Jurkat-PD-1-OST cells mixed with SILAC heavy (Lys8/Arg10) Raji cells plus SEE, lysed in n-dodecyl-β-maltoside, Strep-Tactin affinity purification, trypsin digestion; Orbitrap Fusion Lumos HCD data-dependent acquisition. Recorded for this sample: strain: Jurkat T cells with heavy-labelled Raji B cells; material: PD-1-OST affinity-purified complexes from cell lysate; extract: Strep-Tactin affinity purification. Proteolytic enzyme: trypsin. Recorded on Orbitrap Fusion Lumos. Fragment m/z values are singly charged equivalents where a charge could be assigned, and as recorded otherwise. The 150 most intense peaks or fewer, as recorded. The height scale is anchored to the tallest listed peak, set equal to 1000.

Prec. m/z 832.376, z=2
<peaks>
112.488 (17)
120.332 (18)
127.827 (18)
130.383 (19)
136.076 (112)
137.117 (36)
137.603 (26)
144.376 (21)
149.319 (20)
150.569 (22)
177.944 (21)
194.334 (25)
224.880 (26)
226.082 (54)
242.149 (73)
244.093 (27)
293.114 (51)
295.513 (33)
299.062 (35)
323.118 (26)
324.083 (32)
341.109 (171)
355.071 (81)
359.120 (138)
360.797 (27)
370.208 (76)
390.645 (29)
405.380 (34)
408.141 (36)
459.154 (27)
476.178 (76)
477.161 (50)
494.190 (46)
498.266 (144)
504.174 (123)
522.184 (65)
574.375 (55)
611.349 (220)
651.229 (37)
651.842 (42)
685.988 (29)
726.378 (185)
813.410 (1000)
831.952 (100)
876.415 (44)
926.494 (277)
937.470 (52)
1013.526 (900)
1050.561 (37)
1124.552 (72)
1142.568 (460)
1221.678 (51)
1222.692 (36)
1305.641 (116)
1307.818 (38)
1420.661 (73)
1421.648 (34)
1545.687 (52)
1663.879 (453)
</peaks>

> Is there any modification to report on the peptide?
The answer is yes: a heavy SILAC label on R14.

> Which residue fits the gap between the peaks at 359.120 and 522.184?
The observed gap, 163.064, agrees with the residue mass of tyrosine (Y), 163.063.

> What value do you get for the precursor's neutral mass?
Using (m/z − 1.00728) × 2, the mass is 1662.737 Da.

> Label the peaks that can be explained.
136.076 (immonium Y) | 226.082 (b2-H2O) | 242.149 (y2) | 244.093 (b2) | 293.114 (internal-YE) | 341.109 (b3-H2O) | 359.120 (b3) | 370.208 (y3) | 408.141 (internal-DYE) | 494.190 (a4) | 498.266 (y4) | 504.174 (b4-H2O) | 522.184 (b4) | 611.349 (y5) | 651.229 (b5) | 726.378 (y6) | 813.410 (y7) | 926.494 (y8) | 1013.526 (y9) | 1124.552 (y10-H2O) | 1142.568 (y10) | 1305.641 (y11) | 1420.661 (y12)

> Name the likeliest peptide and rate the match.
ENDYESISDLQQGR(+10), very high, 99%

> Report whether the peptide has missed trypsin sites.
No missed sites.

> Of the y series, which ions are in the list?
y2, y3, y4, y5, y6, y7, y8, y9, y10, y11 and y12.

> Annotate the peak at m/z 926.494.
mz=926.494; ion=y8; description=the last 8 residues (ISDLQQGR), charge 1+